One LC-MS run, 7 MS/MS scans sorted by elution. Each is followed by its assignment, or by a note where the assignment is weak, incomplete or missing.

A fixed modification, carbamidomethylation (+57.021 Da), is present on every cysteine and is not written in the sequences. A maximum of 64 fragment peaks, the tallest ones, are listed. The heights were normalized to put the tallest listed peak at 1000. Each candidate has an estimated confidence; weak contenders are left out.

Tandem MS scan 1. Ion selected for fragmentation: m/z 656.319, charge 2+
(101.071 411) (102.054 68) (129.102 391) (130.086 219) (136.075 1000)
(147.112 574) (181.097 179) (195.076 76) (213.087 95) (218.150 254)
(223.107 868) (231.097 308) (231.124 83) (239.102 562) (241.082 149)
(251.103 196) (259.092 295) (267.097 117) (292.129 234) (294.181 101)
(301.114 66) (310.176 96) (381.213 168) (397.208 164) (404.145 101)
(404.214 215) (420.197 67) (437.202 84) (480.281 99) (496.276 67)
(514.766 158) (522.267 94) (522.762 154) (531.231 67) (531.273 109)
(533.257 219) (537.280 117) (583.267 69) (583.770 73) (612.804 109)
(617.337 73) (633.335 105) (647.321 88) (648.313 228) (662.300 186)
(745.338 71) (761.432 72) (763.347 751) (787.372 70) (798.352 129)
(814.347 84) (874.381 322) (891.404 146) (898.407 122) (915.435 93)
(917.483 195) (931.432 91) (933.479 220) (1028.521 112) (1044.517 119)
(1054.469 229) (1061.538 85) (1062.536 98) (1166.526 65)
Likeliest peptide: SYQGDKH[Oxidation]VSFK
Assignment confidence: 0.65
Neutral mass: 1310.623 Da
Explained peaks:
(101.071 411)(imm(Q)) (102.054 68)(unknown) (129.102 391)(y1-H2O) (130.086 219)(y1-NH3) (136.075 1000)(imm(Y))
(147.112 574)(y1) (181.097 179)(unknown) (195.076 76)(unknown) (213.087 95)(unknown) (218.150 254)(unknown)
(223.107 868)(a2) (231.097 308)(unknown) (231.124 83)(unknown) (239.102 562)(unknown) (241.082 149)(unknown)
(251.103 196)(b2) (259.092 295)(unknown) (267.097 117)(unknown) (292.129 234)(unknown) (294.181 101)(y2)
(301.114 66)(internal QGD) (310.176 96)(unknown) (381.213 168)(y3) (397.208 164)(unknown) (404.145 101)(unknown)
(404.214 215)(unknown) (420.197 67)(unknown) (437.202 84)(unknown) (480.281 99)(y4) (496.276 67)(unknown)
(514.766 158)(unknown) (522.267 94)(y9-H2O^2+) (522.762 154)(y9-NH3^2+) (531.231 67)(unknown) (531.273 109)(y9^2+)
(533.257 219)(unknown) (537.280 117)(unknown) (583.267 69)(b10^2+) (583.770 73)(b10^2+ isotope) (612.804 109)(y10^2+)
(617.337 73)(unknown) (633.335 105)(y5) (647.321 88)(parent-H2O^2+) (648.313 228)(unknown) (662.300 186)(unknown)
(745.338 71)(unknown) (761.432 72)(y6) (763.347 751)(unknown) (787.372 70)(unknown) (798.352 129)(unknown)
(814.347 84)(b7-H2O) (874.381 322)(unknown) (891.404 146)(unknown) (898.407 122)(unknown) (915.435 93)(unknown)
(917.483 195)(unknown) (931.432 91)(b8) (933.479 220)(y8) (1028.521 112)(unknown) (1044.517 119)(y9-NH3)
(1054.469 229)(unknown) (1061.538 85)(y9) (1062.536 98)(y9 isotope) (1166.526 65)(unknown)

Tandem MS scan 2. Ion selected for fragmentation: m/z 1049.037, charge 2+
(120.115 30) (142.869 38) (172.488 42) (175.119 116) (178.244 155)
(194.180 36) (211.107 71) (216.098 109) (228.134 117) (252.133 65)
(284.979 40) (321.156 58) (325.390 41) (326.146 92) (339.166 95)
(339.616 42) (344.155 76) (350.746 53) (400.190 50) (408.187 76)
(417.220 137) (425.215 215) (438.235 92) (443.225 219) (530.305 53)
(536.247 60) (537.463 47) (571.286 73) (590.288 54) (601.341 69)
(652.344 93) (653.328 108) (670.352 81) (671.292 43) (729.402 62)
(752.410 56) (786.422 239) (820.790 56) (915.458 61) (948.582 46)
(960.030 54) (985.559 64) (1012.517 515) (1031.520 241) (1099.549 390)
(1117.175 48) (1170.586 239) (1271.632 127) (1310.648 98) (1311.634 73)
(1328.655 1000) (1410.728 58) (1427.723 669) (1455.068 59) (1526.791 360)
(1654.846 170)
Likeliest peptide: AGSQVQVVGTASPEGGAALNQR
Assignment confidence: 0.75
Neutral mass: 2096.059 Da
Explained peaks:
(120.115 30)(unknown) (142.869 38)(unknown) (172.488 42)(unknown) (175.119 116)(y1) (178.244 155)(unknown)
(194.180 36)(unknown) (211.107 71)(unknown) (216.098 109)(b3) (228.134 117)(internal QV) (252.133 65)(unknown)
(284.979 40)(unknown) (321.156 58)(unknown) (325.390 41)(unknown) (326.146 92)(b4-H2O) (339.166 95)(unknown)
(339.616 42)(unknown) (344.155 76)(b4) (350.746 53)(unknown) (400.190 50)(y3-NH3) (408.187 76)(unknown)
(417.220 137)(y3) (425.215 215)(b5-H2O) (438.235 92)(unknown) (443.225 219)(b5) (530.305 53)(y4)
(536.247 60)(unknown) (537.463 47)(unknown) (571.286 73)(b6) (590.288 54)(unknown) (601.341 69)(y5)
(652.344 93)(b7-H2O) (653.328 108)(b7-NH3) (670.352 81)(b7) (671.292 43)(unknown) (729.402 62)(y7)
(752.410 56)(unknown) (786.422 239)(y8) (820.790 56)(unknown) (915.458 61)(y9) (948.582 46)(unknown)
(960.030 54)(unknown) (985.559 64)(unknown) (1012.517 515)(y10) (1031.520 241)(unknown) (1099.549 390)(y11)
(1117.175 48)(unknown) (1170.586 239)(y12) (1271.632 127)(y13) (1310.648 98)(y14-H2O) (1311.634 73)(unknown)
(1328.655 1000)(y14) (1410.728 58)(unknown) (1427.723 669)(y15) (1455.068 59)(unknown) (1526.791 360)(y16)
(1654.846 170)(y17)

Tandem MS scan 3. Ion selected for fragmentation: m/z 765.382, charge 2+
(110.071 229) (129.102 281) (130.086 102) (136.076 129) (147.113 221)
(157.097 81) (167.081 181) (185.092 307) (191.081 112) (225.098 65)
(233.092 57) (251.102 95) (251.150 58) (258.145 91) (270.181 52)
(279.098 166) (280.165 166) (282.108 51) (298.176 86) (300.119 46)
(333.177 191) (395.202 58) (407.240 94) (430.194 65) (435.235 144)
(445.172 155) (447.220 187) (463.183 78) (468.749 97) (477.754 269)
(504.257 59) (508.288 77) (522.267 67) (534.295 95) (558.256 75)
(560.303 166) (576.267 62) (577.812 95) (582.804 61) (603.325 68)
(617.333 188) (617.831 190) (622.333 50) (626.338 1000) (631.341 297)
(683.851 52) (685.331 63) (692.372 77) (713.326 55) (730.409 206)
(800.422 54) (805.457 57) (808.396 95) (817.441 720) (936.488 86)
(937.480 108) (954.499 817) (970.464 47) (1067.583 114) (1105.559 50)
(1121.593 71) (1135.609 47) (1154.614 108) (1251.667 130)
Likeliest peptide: unknown
Neutral mass: 1528.749 Da

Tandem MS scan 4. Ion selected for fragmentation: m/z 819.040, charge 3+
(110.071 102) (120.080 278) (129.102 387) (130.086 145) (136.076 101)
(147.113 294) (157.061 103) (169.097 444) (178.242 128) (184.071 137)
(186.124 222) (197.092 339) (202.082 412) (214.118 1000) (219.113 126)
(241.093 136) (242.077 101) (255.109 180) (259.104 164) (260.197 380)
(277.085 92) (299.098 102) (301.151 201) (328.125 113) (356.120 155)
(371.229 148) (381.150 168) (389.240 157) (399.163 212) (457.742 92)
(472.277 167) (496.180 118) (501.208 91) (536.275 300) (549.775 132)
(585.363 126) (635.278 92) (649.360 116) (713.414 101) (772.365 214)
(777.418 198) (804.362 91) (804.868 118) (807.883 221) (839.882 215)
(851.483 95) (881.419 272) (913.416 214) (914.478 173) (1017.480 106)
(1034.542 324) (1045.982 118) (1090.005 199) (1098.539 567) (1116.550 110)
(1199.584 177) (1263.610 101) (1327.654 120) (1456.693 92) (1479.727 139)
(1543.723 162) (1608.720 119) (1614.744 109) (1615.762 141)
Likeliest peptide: VNSGGGSAFASEQM[Dioxidation]WHQIM[Oxidation]ELK
Assignment confidence: 0.60
Runners-up: VNSGGGSAFASEQMW[Dioxidation]HQIM[Oxidation]ELK, 0.30
Same sequence; the site is what is uncertain.
Neutral mass: 2454.098 Da
Explained peaks under the best match:
(110.071 102)(imm(H)) (120.080 278)(imm(F)) (129.102 387)(y1-H2O) (130.086 145)(y1-NH3) (136.076 101)(unknown)
(147.113 294)(y1) (157.061 103)(unknown) (169.097 444)(unknown) (178.242 128)(unknown) (184.071 137)(internal SGG-H2O)
(186.124 222)(a2) (197.092 339)(b2-NH3) (202.082 412)(internal SGG) (214.118 1000)(b2) (219.113 126)(unknown)
(241.093 136)(internal NSG-H2O) (242.077 101)(unknown) (255.109 180)(unknown) (259.104 164)(internal NSG) (260.197 380)(y2)
(277.085 92)(unknown) (299.098 102)(unknown) (301.151 201)(b3) (328.125 113)(unknown) (356.120 155)(unknown)
(371.229 148)(y3-H2O) (381.150 168)(unknown) (389.240 157)(y3) (399.163 212)(unknown) (457.742 92)(y7^2+)
(472.277 167)(y4-CH4SO) (496.180 118)(unknown) (501.208 91)(unknown) (536.275 300)(y4) (549.775 132)(unknown)
(585.363 126)(y5-CH4SO) (635.278 92)(unknown) (649.360 116)(y5) (713.414 101)(y6-CH4SO) (772.365 214)(y12-CH4SO^2+)
(777.418 198)(y6) (804.362 91)(y12^2+) (804.868 118)(y12^2+ isotope) (807.883 221)(y13-CH4SO^2+) (839.882 215)(y13^2+)
(851.483 95)(unknown) (881.419 272)(y14-CH4SO^2+) (913.416 214)(y14^2+) (914.478 173)(y7) (1017.480 106)(unknown)
(1034.542 324)(unknown) (1045.982 118)(unknown) (1090.005 199)(unknown) (1098.539 567)(unknown) (1116.550 110)(unknown)
(1199.584 177)(y9-CH4SO) (1263.610 101)(unknown) (1327.654 120)(y10-CH4SO) (1456.693 92)(y11-CH4SO) (1479.727 139)(unknown)
(1543.723 162)(y12-CH4SO) (1608.720 119)(unknown) (1614.744 109)(unknown) (1615.762 141)(unknown)

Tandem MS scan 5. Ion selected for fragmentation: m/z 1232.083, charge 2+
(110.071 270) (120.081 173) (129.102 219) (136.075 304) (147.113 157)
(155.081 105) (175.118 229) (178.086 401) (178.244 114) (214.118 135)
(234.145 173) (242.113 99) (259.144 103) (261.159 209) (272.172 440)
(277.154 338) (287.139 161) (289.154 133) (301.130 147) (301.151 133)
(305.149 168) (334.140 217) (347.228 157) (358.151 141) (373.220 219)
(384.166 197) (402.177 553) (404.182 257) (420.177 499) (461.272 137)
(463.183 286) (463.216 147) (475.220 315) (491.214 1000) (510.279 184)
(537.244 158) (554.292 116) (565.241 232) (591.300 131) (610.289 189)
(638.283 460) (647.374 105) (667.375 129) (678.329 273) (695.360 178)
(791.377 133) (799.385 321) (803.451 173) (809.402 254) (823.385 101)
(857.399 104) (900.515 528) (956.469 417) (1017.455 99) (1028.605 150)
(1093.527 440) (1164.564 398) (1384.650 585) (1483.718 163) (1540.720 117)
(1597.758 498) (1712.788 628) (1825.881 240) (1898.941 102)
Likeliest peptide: YTHYIYETECSIVLVDESIK at M+1
Assignment confidence: 0.75
Neutral mass: 2462.151 Da (M+1 peak)
Explained peaks:
(110.071 270)(imm(H)) (120.081 173)(unknown) (129.102 219)(y1-H2O) (136.075 304)(imm(Y)) (147.113 157)(y1)
(155.081 105)(unknown) (175.118 229)(unknown) (178.086 401)(unknown) (178.244 114)(unknown) (214.118 135)(unknown)
(234.145 173)(unknown) (242.113 99)(unknown) (259.144 103)(unknown) (261.159 209)(unknown) (272.172 440)(unknown)
(277.154 338)(unknown) (287.139 161)(unknown) (289.154 133)(unknown) (301.130 147)(unknown) (301.151 133)(unknown)
(305.149 168)(unknown) (334.140 217)(unknown) (347.228 157)(y3) (358.151 141)(unknown) (373.220 219)(unknown)
(384.166 197)(b3-H2O) (402.177 553)(b3) (404.182 257)(unknown) (420.177 499)(unknown) (461.272 137)(unknown)
(463.183 286)(unknown) (463.216 147)(unknown) (475.220 315)(unknown) (491.214 1000)(unknown) (510.279 184)(unknown)
(537.244 158)(a4) (554.292 116)(unknown) (565.241 232)(b4) (591.300 131)(y5) (610.289 189)(unknown)
(638.283 460)(unknown) (647.374 105)(unknown) (667.375 129)(unknown) (678.329 273)(b5) (695.360 178)(unknown)
(791.377 133)(unknown) (799.385 321)(unknown) (803.451 173)(y7) (809.402 254)(unknown) (823.385 101)(b6-H2O)
(857.399 104)(unknown) (900.515 528)(unknown) (956.469 417)(unknown) (1017.455 99)(unknown) (1028.605 150)(unknown)
(1093.527 440)(unknown) (1164.564 398)(unknown) (1384.650 585)(unknown) (1483.718 163)(unknown) (1540.720 117)(unknown)
(1597.758 498)(unknown) (1712.788 628)(unknown) (1825.881 240)(unknown) (1898.941 102)(unknown)

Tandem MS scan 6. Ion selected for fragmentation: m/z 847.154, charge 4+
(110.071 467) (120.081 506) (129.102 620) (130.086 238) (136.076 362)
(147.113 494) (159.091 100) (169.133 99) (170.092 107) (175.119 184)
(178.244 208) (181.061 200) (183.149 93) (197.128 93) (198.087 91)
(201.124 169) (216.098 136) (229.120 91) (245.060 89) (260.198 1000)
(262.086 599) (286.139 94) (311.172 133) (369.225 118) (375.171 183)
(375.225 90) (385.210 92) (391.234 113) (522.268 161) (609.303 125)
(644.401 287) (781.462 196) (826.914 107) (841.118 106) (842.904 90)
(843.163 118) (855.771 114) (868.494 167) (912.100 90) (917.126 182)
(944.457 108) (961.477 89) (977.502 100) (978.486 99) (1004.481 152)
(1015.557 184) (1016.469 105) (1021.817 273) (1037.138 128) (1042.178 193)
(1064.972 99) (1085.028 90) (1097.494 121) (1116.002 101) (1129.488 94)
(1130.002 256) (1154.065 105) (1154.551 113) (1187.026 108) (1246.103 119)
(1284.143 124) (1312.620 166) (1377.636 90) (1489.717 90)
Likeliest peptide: NM[Oxidation]LEDW[Oxidation]HDAEQIREESLELFSHGLVDLK
Assignment confidence: 0.30
Neutral mass: 3384.587 Da
Explained peaks:
(110.071 467)(imm(H)) (120.081 506)(imm(F)) (129.102 620)(y1-H2O) (130.086 238)(y1-NH3) (136.076 362)(unknown)
(147.113 494)(y1) (159.091 100)(imm(W)) (169.133 99)(unknown) (170.092 107)(unknown) (175.119 184)(unknown)
(178.244 208)(unknown) (181.061 200)(unknown) (183.149 93)(unknown) (197.128 93)(unknown) (198.087 91)(b2-CH4SO)
(201.124 169)(internal SL) (216.098 136)(unknown) (229.120 91)(internal DL) (245.060 89)(b2-NH3) (260.198 1000)(y2)
(262.086 599)(b2) (286.139 94)(unknown) (311.172 133)(b3-CH4SO) (369.225 118)(unknown) (375.171 183)(b3)
(375.225 90)(y3) (385.210 92)(internal GLVD) (391.234 113)(y7^2+) (522.268 161)(unknown) (609.303 125)(unknown)
(644.401 287)(y6) (781.462 196)(y7) (826.914 107)(unknown) (841.118 106)(unknown) (842.904 90)(parent-NH3^4+)
(843.163 118)(unknown) (855.771 114)(y22^3+) (868.494 167)(y8) (912.100 90)(unknown) (917.126 182)(unknown)
(944.457 108)(unknown) (961.477 89)(y24^3+) (977.502 100)(unknown) (978.486 99)(unknown) (1004.481 152)(b25^3+)
(1015.557 184)(y9) (1016.469 105)(unknown) (1021.817 273)(unknown) (1037.138 128)(unknown) (1042.178 193)(y26^3+)
(1064.972 99)(b17^2+) (1085.028 90)(unknown) (1097.494 121)(unknown) (1116.002 101)(unknown) (1129.488 94)(b18^2+)
(1130.002 256)(unknown) (1154.065 105)(unknown) (1154.551 113)(unknown) (1187.026 108)(unknown) (1246.103 119)(unknown)
(1284.143 124)(unknown) (1312.620 166)(unknown) (1377.636 90)(unknown) (1489.717 90)(unknown)

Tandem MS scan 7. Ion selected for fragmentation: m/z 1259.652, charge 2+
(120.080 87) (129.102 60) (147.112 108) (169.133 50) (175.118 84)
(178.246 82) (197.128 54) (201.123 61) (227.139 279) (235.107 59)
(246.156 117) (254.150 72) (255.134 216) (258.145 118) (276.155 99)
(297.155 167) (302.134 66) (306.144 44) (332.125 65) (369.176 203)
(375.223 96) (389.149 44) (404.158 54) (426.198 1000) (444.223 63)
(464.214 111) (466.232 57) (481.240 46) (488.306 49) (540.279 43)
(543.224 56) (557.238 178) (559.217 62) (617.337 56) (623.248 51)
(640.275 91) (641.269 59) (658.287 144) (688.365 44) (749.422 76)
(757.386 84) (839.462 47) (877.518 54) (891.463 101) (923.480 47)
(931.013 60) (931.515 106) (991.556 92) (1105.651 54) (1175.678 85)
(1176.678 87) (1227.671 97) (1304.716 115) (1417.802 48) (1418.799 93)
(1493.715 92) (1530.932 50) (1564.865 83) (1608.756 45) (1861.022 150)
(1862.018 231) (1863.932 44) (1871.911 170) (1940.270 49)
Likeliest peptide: [Delta:H(2)C(2)]-DLNGMTPAQFLEALNKNFIVEK
Assignment confidence: 0.90
Neutral mass: 2517.289 Da
Residues whose order the peaks leave open: D1-L2, P7-Q9, A13-L14, N17-F18
Explained peaks:
(120.080 87)(imm(F)) (129.102 60)(y1-H2O) (147.112 108)(y1) (169.133 50)(unknown) (175.118 84)(unknown)
(178.246 82)(unknown) (197.128 54)(unknown) (201.123 61)(unknown) (227.139 279)(a2) (235.107 59)(unknown)
(246.156 117)(unknown) (254.150 72)(unknown) (255.134 216)(b2) (258.145 118)(y2-H2O) (276.155 99)(y2)
(297.155 167)(internal PAQ) (302.134 66)(unknown) (306.144 44)(unknown) (332.125 65)(unknown) (369.176 203)(b3)
(375.223 96)(y3) (389.149 44)(unknown) (404.158 54)(internal NGMT) (426.198 1000)(b4) (444.223 63)(internal PAQF)
(464.214 111)(unknown) (466.232 57)(unknown) (481.240 46)(unknown) (488.306 49)(y4) (540.279 43)(unknown)
(543.224 56)(unknown) (557.238 178)(b5) (559.217 62)(unknown) (617.337 56)(unknown) (623.248 51)(unknown)
(640.275 91)(b6-H2O) (641.269 59)(unknown) (658.287 144)(b6) (688.365 44)(unknown) (749.422 76)(y6)
(757.386 84)(unknown) (839.462 47)(unknown) (877.518 54)(y7) (891.463 101)(unknown) (923.480 47)(unknown)
(931.013 60)(y16^2+) (931.515 106)(y16^2+ isotope) (991.556 92)(y8) (1105.651 54)(unknown) (1175.678 85)(y10)
(1176.678 87)(y10 isotope) (1227.671 97)(unknown) (1304.716 115)(y11) (1417.802 48)(y12) (1418.799 93)(unknown)
(1493.715 92)(unknown) (1530.932 50)(unknown) (1564.865 83)(y13) (1608.756 45)(unknown) (1861.022 150)(y16)
(1862.018 231)(y16 isotope) (1863.932 44)(unknown) (1871.911 170)(unknown) (1940.270 49)(unknown)

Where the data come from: Sample species: Prevotella intermedia ATCC 25611 = DSM 20706. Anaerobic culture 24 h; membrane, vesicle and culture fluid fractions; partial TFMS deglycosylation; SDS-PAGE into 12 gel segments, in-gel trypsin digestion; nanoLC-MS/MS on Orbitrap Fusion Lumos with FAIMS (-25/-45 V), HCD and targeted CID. Sample conditions: strain: ATCC 25611; medium: brain-heart infusion and tryptic soy broth with hemin, vitamin K and cysteine; time: 24 h growth. The sample was digested using trypsin. Data acquired on Orbitrap Fusion Lumos.